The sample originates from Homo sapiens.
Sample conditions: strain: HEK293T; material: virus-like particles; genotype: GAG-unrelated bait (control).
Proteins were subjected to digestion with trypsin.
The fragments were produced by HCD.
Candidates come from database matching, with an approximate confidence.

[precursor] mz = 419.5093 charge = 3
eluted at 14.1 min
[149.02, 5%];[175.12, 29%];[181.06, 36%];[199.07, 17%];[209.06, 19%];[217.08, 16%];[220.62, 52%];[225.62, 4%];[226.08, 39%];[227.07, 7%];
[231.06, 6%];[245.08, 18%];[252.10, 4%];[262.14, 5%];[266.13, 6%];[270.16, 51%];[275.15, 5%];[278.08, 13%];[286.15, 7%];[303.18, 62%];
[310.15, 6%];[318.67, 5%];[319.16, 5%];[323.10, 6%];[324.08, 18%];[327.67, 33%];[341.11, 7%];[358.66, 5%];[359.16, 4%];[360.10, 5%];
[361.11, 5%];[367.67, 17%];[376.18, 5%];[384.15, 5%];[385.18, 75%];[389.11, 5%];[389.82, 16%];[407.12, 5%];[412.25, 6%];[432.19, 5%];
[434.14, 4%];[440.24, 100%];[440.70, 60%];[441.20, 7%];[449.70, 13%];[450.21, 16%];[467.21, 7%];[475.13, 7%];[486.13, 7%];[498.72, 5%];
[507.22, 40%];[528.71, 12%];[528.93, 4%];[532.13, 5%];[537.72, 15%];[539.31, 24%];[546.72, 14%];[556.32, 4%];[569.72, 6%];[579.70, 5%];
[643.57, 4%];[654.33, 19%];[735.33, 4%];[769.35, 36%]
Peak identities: [(175.12, "y1"), (303.18, "y2"), (440.24, "y3"), (220.62, "y3(2+)"), (539.31, "y4"), (270.16, "y4(2+)"), (654.33, "y5"), (327.67, "y5(2+)"), (769.35, "y6"), (385.18, "y6(2+)"), (449.70, "y7(2+)"), (507.22, "y8(2+)"), (286.15, "y2-17"), (318.67, "y5-18(2+)"), (319.16, "y5-17(2+)"), (376.18, "y6-18(2+)"), (440.70, "y7-18(2+)"), (441.20, "y7-17(2+)"), (226.08, "b2-18"), (227.07, "b2-17"), (341.11, "b3-18"), (217.08, "int(DE-28)"), (231.06, "int(DD)"), (245.08, "int(DE)"), (266.13, "int(HQ)"), (360.10, "int(DED)"), (475.13, "int(DEDD)")]
Likeliest peptide: ENDEDDVHQR
Confidence: confident
Formula: C48H73N17O23
Precursor mass error: -0.4 ppm
Intensity explained: 69%
Source protein: Lymphocyte cytosolic protein 2 (LCP2, Q13094)
Measured neutral mass: 1255.506 Da